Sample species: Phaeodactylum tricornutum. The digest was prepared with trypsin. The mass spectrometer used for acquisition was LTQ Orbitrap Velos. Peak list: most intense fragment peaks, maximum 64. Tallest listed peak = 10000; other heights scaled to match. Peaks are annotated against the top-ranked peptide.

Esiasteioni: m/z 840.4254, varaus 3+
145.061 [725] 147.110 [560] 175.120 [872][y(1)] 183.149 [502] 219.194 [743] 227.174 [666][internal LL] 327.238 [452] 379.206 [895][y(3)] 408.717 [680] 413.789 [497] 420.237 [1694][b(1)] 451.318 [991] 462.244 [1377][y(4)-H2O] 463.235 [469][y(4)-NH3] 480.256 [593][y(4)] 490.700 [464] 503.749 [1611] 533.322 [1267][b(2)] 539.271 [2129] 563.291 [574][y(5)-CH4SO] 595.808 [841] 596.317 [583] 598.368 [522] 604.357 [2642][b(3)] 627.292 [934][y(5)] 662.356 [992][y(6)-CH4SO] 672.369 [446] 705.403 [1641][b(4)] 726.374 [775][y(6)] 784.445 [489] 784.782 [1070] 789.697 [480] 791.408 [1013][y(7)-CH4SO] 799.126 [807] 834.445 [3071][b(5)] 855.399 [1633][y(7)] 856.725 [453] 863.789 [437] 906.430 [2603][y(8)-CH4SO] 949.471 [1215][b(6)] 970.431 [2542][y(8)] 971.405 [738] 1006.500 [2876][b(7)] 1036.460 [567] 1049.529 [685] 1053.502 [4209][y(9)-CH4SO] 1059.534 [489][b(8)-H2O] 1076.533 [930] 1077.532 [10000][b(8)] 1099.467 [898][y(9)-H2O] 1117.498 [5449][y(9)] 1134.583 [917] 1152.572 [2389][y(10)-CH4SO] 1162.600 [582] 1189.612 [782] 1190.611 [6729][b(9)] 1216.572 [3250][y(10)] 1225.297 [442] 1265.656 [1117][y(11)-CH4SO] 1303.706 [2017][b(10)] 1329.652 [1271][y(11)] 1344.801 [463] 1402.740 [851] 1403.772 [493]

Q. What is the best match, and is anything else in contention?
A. [iTRAQ8plex]-DLATEN[Deamidated]GALLVFDEVM[Oxidation]TGFR
Probability correct: 0.99
Other contenders: none in contention

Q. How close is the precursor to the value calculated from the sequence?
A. Since the calculated m/z is 840.4262, the error works out to -1.0 ppm.

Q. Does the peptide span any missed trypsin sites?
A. None present.